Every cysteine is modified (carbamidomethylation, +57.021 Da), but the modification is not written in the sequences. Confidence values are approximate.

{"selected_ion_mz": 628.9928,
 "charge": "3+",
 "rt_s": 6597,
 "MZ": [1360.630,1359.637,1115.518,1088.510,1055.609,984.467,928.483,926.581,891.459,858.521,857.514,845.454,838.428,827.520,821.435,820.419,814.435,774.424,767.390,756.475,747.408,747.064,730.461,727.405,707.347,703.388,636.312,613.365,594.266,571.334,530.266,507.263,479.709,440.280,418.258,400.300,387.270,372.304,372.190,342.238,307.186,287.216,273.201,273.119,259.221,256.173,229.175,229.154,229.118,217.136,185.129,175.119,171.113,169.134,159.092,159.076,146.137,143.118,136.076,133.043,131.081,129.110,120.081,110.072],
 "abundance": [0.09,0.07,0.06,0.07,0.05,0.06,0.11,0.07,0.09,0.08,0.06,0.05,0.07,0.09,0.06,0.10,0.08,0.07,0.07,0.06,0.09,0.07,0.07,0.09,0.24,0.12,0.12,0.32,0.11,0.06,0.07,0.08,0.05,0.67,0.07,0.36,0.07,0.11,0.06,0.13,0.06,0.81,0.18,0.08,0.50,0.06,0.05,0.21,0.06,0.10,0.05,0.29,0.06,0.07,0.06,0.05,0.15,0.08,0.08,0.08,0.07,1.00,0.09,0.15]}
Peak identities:
mz,ion
175.119,y_1 +R
387.270,y_3 +LV
613.365,y_5 +PE
307.186,y_5^2
727.405,y_6 +N
814.435,y_7 +S
928.483,y_8 +N
1088.510,y_9 +C
159.076,b_2 +SA
273.119,b_4 +GG
372.190,b_5 +V
131.081,a_2
133.043,imm(C(cam))
ID: SAGGVLAGALCNSNPELVR [secure]
PTMs: only the fixed ones; Formula: C78H133N25O27S; Calculated monoisotopic mass: 1883.9523 Da; From protein: Prolyl endopeptidase-like (PREPL, Q4J6C6); Location: 559-577; Protein's organism: Homo sapiens; Peptide ends: one end was not made by the enzyme; Residues the ladder does not order: S1-A2, L6-L10, P15-E16, L17-V18

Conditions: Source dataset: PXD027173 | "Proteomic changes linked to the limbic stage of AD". The sample was obtained from Homo sapiens. Sample details: material: brain tissue, entorhinal cortex; clinical group: Alzheimer's disease (Braak stage III-IV); extract: NAS-d3 chemical acetylation, unenriched peptides (global proteome and acetylome). The peptides come from proteins digested with trypsin. Setup: Q Exactive HF, HCD.